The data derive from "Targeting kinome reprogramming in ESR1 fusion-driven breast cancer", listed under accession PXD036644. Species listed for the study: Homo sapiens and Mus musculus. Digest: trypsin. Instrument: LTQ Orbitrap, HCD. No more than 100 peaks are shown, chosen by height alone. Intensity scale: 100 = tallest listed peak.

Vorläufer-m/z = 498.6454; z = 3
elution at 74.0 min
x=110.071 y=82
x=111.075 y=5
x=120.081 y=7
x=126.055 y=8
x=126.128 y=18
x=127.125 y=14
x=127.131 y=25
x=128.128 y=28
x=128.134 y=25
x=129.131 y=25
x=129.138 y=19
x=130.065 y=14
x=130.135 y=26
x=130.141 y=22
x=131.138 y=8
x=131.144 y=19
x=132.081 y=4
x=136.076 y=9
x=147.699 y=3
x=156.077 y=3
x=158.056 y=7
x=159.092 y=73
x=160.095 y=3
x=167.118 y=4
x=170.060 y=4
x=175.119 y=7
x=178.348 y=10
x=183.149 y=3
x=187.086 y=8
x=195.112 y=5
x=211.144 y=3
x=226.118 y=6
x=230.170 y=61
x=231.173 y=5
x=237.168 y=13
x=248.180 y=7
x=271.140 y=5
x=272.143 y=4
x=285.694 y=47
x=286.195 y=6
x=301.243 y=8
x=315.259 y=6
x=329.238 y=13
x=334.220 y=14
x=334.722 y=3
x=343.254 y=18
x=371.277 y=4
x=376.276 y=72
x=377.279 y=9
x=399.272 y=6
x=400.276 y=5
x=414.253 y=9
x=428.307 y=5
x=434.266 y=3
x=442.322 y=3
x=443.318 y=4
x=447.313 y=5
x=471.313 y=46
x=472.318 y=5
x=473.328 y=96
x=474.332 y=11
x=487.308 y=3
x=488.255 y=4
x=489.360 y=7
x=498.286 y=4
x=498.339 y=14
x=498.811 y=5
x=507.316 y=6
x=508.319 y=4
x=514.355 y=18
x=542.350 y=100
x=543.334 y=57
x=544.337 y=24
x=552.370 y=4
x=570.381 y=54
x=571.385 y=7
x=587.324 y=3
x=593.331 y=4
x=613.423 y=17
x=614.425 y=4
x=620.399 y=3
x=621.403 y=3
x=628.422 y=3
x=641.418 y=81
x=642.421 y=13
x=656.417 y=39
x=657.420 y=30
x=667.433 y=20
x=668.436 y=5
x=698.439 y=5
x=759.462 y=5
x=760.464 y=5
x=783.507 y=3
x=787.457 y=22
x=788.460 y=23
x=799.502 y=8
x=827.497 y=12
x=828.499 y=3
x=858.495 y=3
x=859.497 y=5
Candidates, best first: {"[TMT6plex]-LQAVWPPPK[TMT6plex]": 0.99}
Formula: C67[13C]8H118N14[15N]2O15
Monoisotopic mass: 1492.9172 Da
Precursor mass error: -1.9 ppm
Share of listed intensity explained: 66%
Order not fixed by the main ion series: none
Interpreted peaks:
ion	m/z
tag reporter	126.128
tag reporter	127.125
tag reporter	127.131
tag reporter	128.128
tag reporter	128.134
tag reporter	129.131
tag reporter	129.138
tag reporter	130.135
tag reporter	130.141
tag reporter	131.138
tag reporter	131.144
Imm-W	159.092
Imm-W iso1	160.095
internal PP-CO	167.118
internal PP	195.112
whole tag	230.170
whole tag iso1	231.173
y2 2+	237.168
y3 2+	285.694
y3 2+ iso1	286.195
a1	315.259
y4 2+	334.220
y4 2+ iso1	334.722
b1	343.254
y1	376.276
y1 iso1	377.279
a2	443.318
b2	471.313
b2 iso1	472.318
y2	473.328
y2 iso1	474.332
a3	514.355
b3	542.350
y3-H2O	552.370
y3	570.381
y3 iso1	571.385
a4	613.423
a4 iso1	614.425
b4	641.418
b4 iso1	642.421
y4	667.433
y4 iso1	668.436
a5	799.502
b5	827.497
b5 iso1	828.499